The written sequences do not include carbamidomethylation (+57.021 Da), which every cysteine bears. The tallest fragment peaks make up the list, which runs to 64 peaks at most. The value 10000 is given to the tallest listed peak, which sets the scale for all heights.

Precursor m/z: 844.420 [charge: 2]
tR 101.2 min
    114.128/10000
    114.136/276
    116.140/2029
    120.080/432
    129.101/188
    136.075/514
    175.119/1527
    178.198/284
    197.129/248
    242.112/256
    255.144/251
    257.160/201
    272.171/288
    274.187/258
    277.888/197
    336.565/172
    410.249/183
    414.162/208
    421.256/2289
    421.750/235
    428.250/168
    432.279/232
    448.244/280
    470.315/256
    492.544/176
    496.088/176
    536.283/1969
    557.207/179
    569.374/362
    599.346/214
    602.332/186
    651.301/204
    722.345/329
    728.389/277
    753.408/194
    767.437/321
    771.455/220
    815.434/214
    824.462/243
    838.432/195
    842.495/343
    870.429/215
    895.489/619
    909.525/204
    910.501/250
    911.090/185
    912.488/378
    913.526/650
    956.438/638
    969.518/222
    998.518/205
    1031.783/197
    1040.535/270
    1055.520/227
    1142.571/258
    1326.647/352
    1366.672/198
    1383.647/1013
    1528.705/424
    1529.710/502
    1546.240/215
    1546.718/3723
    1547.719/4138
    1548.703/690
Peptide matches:
1. (me2)-LYGPSSVSFADDFVR [highly likely, 90%]
PTMs: dimethylation on the N-terminus
Formula: C78H114N18O24
Theoretical neutral mass: 1686.8253 Da
Explained intensity: 68%
Bonds covered: 11 of 14
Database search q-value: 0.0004
Source protein: Serpin H1 (Serpinh1, P19324)
Protein positions: 133-147
Organism: Mus musculus
Measured neutral mass: 1686.825 Da
Peak labels:
m/z 175.119: y1
m/z 274.187: y2
m/z 421.256: y3
m/z 536.283: y4
m/z 651.301: y5
m/z 722.345: y6
m/z 956.438: y8
m/z 1055.520: y9
m/z 1326.647: y12
m/z 1383.647: y13
m/z 1546.718: y14
m/z 257.160: y2-NH3
m/z 1528.705: y14-H2O
m/z 114.128: a1
m/z 242.112: int GPS
m/z 120.080: immonium F
m/z 136.075: immonium Y
m/z 1529.710: y14-H2O 13C
m/z 1547.719: y14 13C

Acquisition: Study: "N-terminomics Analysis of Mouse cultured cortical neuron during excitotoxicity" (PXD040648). Sample: Mus musculus. The enzyme used for digestion was trypsin. Mass spectrometer: LTQ Orbitrap. Fragmentation method: HCD.